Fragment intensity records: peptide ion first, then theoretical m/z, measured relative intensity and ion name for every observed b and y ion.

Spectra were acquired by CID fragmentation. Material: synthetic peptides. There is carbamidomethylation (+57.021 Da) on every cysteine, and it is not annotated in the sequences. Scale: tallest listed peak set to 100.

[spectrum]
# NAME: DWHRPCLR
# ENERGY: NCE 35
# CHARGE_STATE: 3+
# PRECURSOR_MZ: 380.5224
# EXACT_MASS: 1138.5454
#m/z	интенсивность	отнесение
144.605	1	y2++
175.119	1	y1
273.147	5	y4++
288.203	1	y2
298.140	7	b4++
302.114	11	b2
346.667	1	b5++
351.197	28	y5++
419.727	100	y6++
426.682	1	b6++
439.172	5	b3
448.234	2	y3
483.224	1	b7++
512.767	3	y7++
545.286	9	y4
595.274	1	b4
692.326	1	b5
701.388	1	y5
852.357	1	b6

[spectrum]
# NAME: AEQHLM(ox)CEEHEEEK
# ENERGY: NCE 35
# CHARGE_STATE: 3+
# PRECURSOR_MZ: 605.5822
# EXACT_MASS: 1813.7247
#m/z	интенсивность	отнесение
201.087	8	b2
267.624	8	y4++
276.155	82	y2
290.148	4	b5++
329.146	11	b3
336.153	2	y5++
400.675	11	y6++
405.198	12	y3
466.204	36	b4
508.202	33	b8++
545.211	35	y8++
572.724	32	b9++
579.289	64	b5
641.253	23	b10++
671.299	32	y5
726.324	32	b6
743.800	100	y11++
800.342	47	y6
834.817	80	b13++
872.351	19	y13++
929.385	7	y7
1015.397	5	b8
1144.440	10	b9
1236.451	6	y9
1281.499	6	b10
1349.535	3	y10

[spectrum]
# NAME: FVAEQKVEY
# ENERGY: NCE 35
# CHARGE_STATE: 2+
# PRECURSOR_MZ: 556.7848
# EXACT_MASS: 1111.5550
#m/z	интенсивность	отнесение
182.081	15	y1
247.144	35	b2
311.124	6	y2
318.181	7	b3
333.676	1	y5++
352.192	1	b6++
398.198	1	y6++
401.727	2	b7++
410.192	1	y3
433.716	6	y7++
447.224	6	b4
466.248	23	b8++
483.251	2	y8++
538.287	9	y4
575.282	4	b5
666.346	16	y5
703.377	5	b6
795.388	14	y6
802.446	32	b7
866.425	100	y7
931.488	51	b8
965.494	1	y8

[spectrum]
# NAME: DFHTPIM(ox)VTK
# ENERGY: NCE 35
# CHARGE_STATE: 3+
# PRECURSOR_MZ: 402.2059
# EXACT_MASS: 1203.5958
#m/z	интенсивность	отнесение
147.113	3	y1
174.118	1	y3++
200.584	1	b3++
247.636	17	y4++
248.160	17	y2
251.108	1	b4++
263.103	3	b2
299.635	7	b5++
304.178	1	y5++
347.229	54	y3
352.704	8	y6++
356.177	16	b6++
403.228	1	y7++
429.694	19	b7++
471.758	18	y8++
479.229	3	b8++
494.264	100	y4
501.209	4	b4
529.752	4	b9++
545.292	4	y9++
598.262	3	b5
607.348	3	y5
704.401	1	y6
711.346	9	b6
805.449	1	y7
858.381	1	b7
957.450	1	b8

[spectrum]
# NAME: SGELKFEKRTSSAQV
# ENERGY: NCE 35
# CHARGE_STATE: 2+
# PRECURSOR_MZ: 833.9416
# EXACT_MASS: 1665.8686
#m/z	интенсивность	отнесение
246.145	3	y2
274.103	12	b3
387.187	12	b4
404.214	2	y4
491.246	1	y5
503.270	2	y9++
515.282	4	b5
538.298	2	b9++
576.804	1	y10++
588.822	1	b10++
592.294	6	y6
632.338	11	b11++
640.852	14	y11++
662.351	18	b6
675.854	10	b12++
697.394	68	y12++
711.373	38	b13++
748.395	38	y7
761.915	13	y13++
775.402	89	b14++
790.426	12	y14++
791.393	31	b7
876.490	58	y8
919.488	8	b8
1005.532	39	y9
1075.589	14	b9
1152.601	100	y10
1176.637	3	b10
1263.669	9	b11
1280.696	14	y11
1350.701	2	b12
1393.780	2	y12
1421.738	10	b13

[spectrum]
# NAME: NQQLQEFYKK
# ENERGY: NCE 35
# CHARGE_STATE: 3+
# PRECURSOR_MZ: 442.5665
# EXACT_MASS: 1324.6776
#m/z	интенсивность	отнесение
138.108	1	y2++
147.113	1	y1
219.639	1	y3++
243.109	13	b2
275.208	1	y2
293.173	6	y4++
357.695	7	y5++
371.167	6	b3
421.724	24	y6++
438.271	1	y3
478.266	37	y7++
484.251	4	b4
542.295	100	y8++
585.340	4	y4
590.293	1	b9++
606.325	22	y9++
612.310	47	b5
714.382	5	y5
741.353	2	b6
842.441	1	y6
888.421	1	b7
955.525	1	y7
1051.484	1	b8

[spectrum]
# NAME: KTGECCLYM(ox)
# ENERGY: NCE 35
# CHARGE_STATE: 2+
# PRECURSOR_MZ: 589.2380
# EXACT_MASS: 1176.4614
#m/z	интенсивность	отнесение
166.053	3	y1
230.150	3	b2
287.171	1	b3
288.626	1	b5++
329.117	54	y2
416.214	11	b4
425.183	1	b7++
442.201	7	y3
506.715	4	b8++
576.245	11	b5
602.231	9	y4
736.275	9	b6
762.262	15	y5
849.359	68	b7
891.305	1	y6
948.326	5	y7
1012.423	100	b8
1049.374	1	y8

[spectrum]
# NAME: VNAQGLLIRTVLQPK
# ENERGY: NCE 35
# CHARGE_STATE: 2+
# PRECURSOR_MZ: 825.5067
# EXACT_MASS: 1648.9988
#m/z	интенсивность	отнесение
244.166	13	y2
285.156	2	b3
372.224	3	y3
413.214	1	b4
470.236	2	b5
483.298	1	b9++
485.308	6	y4
533.822	2	b10++
583.320	4	b6
583.356	4	b11++
584.377	3	y5
590.892	3	y10++
619.403	3	y11++
639.898	1	b12++
683.432	9	y12++
685.424	4	y6
696.404	5	b7
703.928	2	b13++
718.951	16	y13++
752.454	3	b14++
775.972	9	y14++
809.488	6	b8
841.525	14	y7
954.609	13	y8
965.589	5	b9
1066.637	5	b10
1067.693	14	y9
1165.705	14	b11
1180.778	4	y10
1237.799	9	y11
1278.789	26	b12
1365.858	2	y12
1406.848	100	b13
1436.895	1	y13
1503.901	1	b14
1550.938	1	y14

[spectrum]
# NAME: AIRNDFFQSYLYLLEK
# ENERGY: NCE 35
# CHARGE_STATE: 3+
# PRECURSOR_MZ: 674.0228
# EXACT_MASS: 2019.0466
#m/z	интенсивность	отнесение
195.123	1	y3++
228.140	1	b4++
276.155	19	y2
285.653	1	b5++
333.197	1	y5++
341.230	3	b3
359.188	3	b6++
389.239	22	y3
432.722	16	b7++
455.272	1	b4
471.271	10	y7++
496.751	48	b8++
502.324	28	y4
514.787	9	y8++
540.267	24	b9++
570.299	16	b5
578.816	29	y9++
621.799	64	b10++
652.350	11	y10++
665.387	100	y5
678.341	2	b11++
717.368	37	b6
778.471	97	y6
783.398	1	y12++
816.414	42	b13++
840.419	1	y13++
864.436	47	b7
872.956	38	b14++
918.470	7	y14++
941.534	51	y7
992.495	15	b8
1028.566	66	y8
1079.527	8	b9
1156.625	13	y9
1242.590	5	b10
1303.693	2	y10
1355.674	1	b11
1450.762	1	y11
1518.738	1	b12
1631.822	1	b13

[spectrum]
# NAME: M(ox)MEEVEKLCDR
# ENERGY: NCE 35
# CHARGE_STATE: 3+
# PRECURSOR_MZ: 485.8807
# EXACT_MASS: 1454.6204
#m/z	интенсивность	отнесение
175.119	6	y1
225.592	1	y3++
279.083	7	b2
282.134	4	y4++
290.146	2	y2
346.181	7	y5++
408.126	6	b3
410.703	13	y6++
447.191	2	b7++
450.177	17	y3
460.237	18	y7++
503.733	1	b8++
524.758	64	y8++
537.168	3	b4
563.261	9	y4
583.748	1	b9++
589.280	100	y9++
636.237	5	b5
641.262	9	b10++
654.800	36	y10++
691.356	2	y5
765.279	2	b6
820.398	1	y6
893.374	1	b7
919.467	1	y7
1006.458	1	b8
1166.489	1	b9

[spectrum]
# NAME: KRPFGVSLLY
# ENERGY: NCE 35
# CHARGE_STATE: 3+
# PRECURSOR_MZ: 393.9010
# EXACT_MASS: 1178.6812
#m/z	интенсивность	отнесение
143.105	1	b2++
182.081	12	y1
265.166	1	b4++
285.203	1	b2
295.165	2	y2
343.211	1	b6++
382.256	1	b3
386.727	1	b7++
408.249	1	y3
443.269	8	b8++
495.281	1	y4
499.811	100	b9++
526.300	1	y9++
529.325	1	b4
586.346	1	b5
685.414	1	b6
772.446	1	b7
798.440	1	y7
885.531	1	b8

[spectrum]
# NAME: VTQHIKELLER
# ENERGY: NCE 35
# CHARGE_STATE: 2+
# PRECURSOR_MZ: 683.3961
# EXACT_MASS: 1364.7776
#m/z	интенсивность	отнесение
290.166	5	b5++
304.162	2	y2
330.190	2	y5++
354.214	2	b6++
394.237	15	y6++
417.246	17	y3
466.241	23	b4
475.277	7	b8++
519.309	30	y8++
530.330	39	y4
579.325	54	b5
583.338	20	y9++
596.340	5	b10++
633.862	78	y10++
659.372	51	y5
707.420	7	b6
787.467	100	y6
836.462	7	b7
900.551	55	y7
949.547	11	b8
1037.610	47	y8
1062.631	7	b9
1165.669	9	y9
1191.673	30	b10

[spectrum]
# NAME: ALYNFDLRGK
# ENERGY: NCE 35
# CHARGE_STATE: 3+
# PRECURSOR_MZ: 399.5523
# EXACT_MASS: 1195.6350
#m/z	интенсивность	отнесение
147.113	1	y1
185.128	6	b2
204.134	1	y2
237.163	3	y4++
294.677	1	y5++
348.192	1	b3
360.235	1	y3
368.211	1	y6++
425.233	3	y7++
462.235	1	b4
473.319	1	y4
506.764	100	y8++
525.772	1	b9++
563.306	5	y9++
588.346	1	y5
609.303	1	b5
724.330	1	b6
735.415	1	y6
849.458	1	y7
1012.521	1	y8

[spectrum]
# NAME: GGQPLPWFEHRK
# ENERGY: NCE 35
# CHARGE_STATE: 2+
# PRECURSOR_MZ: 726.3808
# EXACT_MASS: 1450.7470
#m/z	интенсивность	отнесение
243.109	4	b3
303.214	5	y2
340.162	6	b4
440.273	15	y3
453.246	16	b5
500.262	41	y7++
550.298	2	b6
556.804	3	y8++
569.315	11	y4
575.277	1	b10++
605.330	61	y9++
653.328	20	b11++
669.359	5	y10++
716.384	11	y5
736.378	4	b7
883.446	5	b8
902.463	5	y6
999.516	100	y7
1012.489	6	b9
1112.600	12	y8
1149.548	7	b10
1209.653	23	y9
1305.649	2	b11
1337.711	1	y10